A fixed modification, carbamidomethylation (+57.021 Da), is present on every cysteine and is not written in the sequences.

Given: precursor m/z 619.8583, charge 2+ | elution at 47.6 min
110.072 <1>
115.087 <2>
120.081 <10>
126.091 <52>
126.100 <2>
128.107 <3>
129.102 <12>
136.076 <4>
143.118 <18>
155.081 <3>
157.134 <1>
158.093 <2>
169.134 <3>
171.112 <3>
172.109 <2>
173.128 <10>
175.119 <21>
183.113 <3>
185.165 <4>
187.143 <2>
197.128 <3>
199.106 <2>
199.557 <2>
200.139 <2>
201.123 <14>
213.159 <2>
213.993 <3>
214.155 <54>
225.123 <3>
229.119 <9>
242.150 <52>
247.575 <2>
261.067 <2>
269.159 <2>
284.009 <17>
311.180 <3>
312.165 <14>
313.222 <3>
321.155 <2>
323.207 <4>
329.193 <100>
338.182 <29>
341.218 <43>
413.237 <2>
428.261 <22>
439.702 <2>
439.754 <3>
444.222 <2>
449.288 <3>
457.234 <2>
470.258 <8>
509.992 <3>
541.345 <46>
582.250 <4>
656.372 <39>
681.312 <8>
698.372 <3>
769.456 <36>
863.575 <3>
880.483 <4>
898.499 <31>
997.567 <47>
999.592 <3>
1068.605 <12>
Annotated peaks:
- y1, 175.12
- y3, 329.19
- y4, 428.26
- y5, 541.35
- y6, 656.37
- y7, 769.46
- y8, 898.50
- y9, 997.57
- y10, 1068.61
- b1, 171.11
- b2, 242.15
- b3, 341.22
- b4, 470.26
- b6, 698.37
- y1-NH3, 158.09
- y3-H2O, 311.18
- y3-NH3, 312.17
- y8-H2O, 880.48
- b2-NH3, 225.12
- b3-H2O, 323.21
- a1, 143.12
- a2, 214.16
- a3, 313.22
- PG internal, 155.08
- VP-CO internal, 169.13
- LV-CO internal, 185.17
- VP internal, 197.13
- VE-CO internal, 201.12
- LV internal, 213.16
- VE internal, 229.12
- AVEL internal, 413.24
Potential peptides:
1) (ac)-KAVELDLVPGR | confident, 98%
PTMs: acetylation on the N-terminus
Backbone bonds with an ion: 9 of 10
From protein: Transcription initiation factor IIB (GTF2B, Q00403)

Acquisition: Sample organism: Homo sapiens. enzyme=trypsin. Fragmentation mode: HCD.